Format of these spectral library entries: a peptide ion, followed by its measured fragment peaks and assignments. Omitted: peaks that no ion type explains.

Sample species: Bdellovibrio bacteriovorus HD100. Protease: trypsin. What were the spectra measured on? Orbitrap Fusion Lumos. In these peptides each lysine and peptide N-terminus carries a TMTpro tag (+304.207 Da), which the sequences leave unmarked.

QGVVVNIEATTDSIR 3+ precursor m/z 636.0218
1119.570=16[y10] 1005.522=19[y9] 901.541=19[b6]
892.437=49[y8] 874.427=14[y8-18] 787.503=24[b5]
763.392=49[y7] 692.358=22[y6] 688.430=100[b4]
589.361=80[b3] 561.366=16[a3] 490.294=26[b2]
375.234=25[y3] 305.213=39[whole tag] 175.119=25[y1]
Assignment confidence: secure, 99%

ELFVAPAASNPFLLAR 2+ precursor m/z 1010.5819
1846.010=15[b15] 1586.887=20[y15] 1474.814=43[y14+i]
1473.822=26[y14] 1327.756=40[y13+i] 1326.752=33[y13]
1228.686=81[y12+i] 1227.676=55[y12] 1157.647=100[y11+i]
1156.642=82[y11] 917.511=12[y8] 864.514=51[b5]
793.477=59[b4] 765.482=13[a4] 716.444=16[y6]
694.408=83[b3] 666.416=22[a3] 547.338=54[b2]
434.257=92[b1] 406.261=10[a1] 358.212=9[int. PFL]
Assignment confidence: secure, 99%